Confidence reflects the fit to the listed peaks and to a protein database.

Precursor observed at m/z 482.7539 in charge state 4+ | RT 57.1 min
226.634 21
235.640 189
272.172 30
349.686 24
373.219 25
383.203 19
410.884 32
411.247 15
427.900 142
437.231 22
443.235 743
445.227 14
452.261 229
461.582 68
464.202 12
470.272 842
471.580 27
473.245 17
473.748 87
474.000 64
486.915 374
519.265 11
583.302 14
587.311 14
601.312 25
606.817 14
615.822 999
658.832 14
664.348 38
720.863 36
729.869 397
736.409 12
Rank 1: IRPQRPFYDGPMPTPR
Confidence in the match: highly likely, 90%
Calculated mass: 1926.9887 Da | Matched intensity: 89% | Bond coverage: 6 of 15 | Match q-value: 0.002 | Protein: WD repeat and HMG-box DNA-binding protein 1 (Wdhd1, P59328) | Position in protein: 407-422 | Specificity: one end was not made by the enzyme | Order not shown by the fragments: I1-D9, P15-R16
Peak annotations:
226.634 y4-H2O²⁺
235.640 y4²⁺
272.172 y2
349.686 y6²⁺
373.219 y3
410.884 b10³⁺
443.235 b11³⁺
452.261 y4-H2O
470.272 y4
486.915 b12³⁺
519.265 b13³⁺
583.302 y5-H2O
587.311 b9²⁺
601.312 y5
606.817 b10-H2O²⁺
615.822 b10²⁺
664.348 b11²⁺
720.863 b12-H2O²⁺
729.869 b12²⁺

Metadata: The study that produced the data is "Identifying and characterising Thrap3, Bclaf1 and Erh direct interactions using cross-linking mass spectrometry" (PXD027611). Source species: Mus musculus. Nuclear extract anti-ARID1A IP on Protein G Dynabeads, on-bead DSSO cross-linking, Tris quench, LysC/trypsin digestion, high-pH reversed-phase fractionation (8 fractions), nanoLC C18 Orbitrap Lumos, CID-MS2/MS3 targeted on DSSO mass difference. Recorded for this sample: strain: mouse embryonic stem cells; material: nuclear extract; treatment: DSSO cross-linking; extract: anti-ARID1A immunoprecipitation, high-pH reversed-phase fractionated. The proteins underwent trypsin digestion. These are CID spectra acquired on Orbitrap Fusion Lumos.